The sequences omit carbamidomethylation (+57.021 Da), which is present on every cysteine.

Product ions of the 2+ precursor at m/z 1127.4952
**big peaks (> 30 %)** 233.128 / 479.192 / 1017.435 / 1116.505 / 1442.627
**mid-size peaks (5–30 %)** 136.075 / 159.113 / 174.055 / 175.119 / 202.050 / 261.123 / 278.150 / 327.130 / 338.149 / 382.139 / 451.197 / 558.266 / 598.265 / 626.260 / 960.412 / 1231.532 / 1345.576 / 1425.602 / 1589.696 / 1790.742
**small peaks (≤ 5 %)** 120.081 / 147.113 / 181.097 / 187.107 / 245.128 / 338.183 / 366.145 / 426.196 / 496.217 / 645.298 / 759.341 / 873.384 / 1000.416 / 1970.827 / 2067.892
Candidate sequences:
* SVPYW[+31.9898]FPNDVGSNNSGYYR (90%)
Elemental formula: C102H136N26O33 | Monoisotopic mass: 2252.9763 Da | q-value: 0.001 | Source protein: Ubiquitin carboxyl-terminal hydrolase (LOC118265897, A0A2H1WNJ8) | Location: 391-409 | Neutral mass: 2252.976 Da
Ions assigned: 175.119 y_1 | 338.183 y_2 | 558.266 y_4 | 645.298 y_5 | 759.341 y_6 | 873.384 y_7 | 960.412 y_8 | 1017.435 y_9 | 1116.505 y_10 | 1231.532 y_11 | 1345.576 y_12 | 1442.627 y_13 | 1589.696 y_14 | 1970.827 y_16 | 2067.892 y_17 | 187.107 b_2 | 1000.416 y_9-NH3 | 1425.602 y_13-NH3 | 1790.742 y_15-NH3 | 159.113 a_2 | 233.128 PY-CO internal | 245.128 FP internal | 261.123 PY internal | 327.130 PND internal | 338.149 W[+31.9898]F-CO internal | 366.145 W[+31.9898]F internal | 382.139 YW[+31.9898] internal | 426.196 PNDV internal | 479.192 PYW[+31.9898] internal | 626.260 PYW[+31.9898]F internal | 120.081 imm. F | 136.075 imm. Y

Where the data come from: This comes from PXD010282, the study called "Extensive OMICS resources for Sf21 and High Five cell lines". Species listed for the study: Spodoptera frugiperda and Trichoplusia ni. Digestion enzyme: trypsin. Where isotope peaks gave a fragment's charge, it was converted to its singly charged m/z.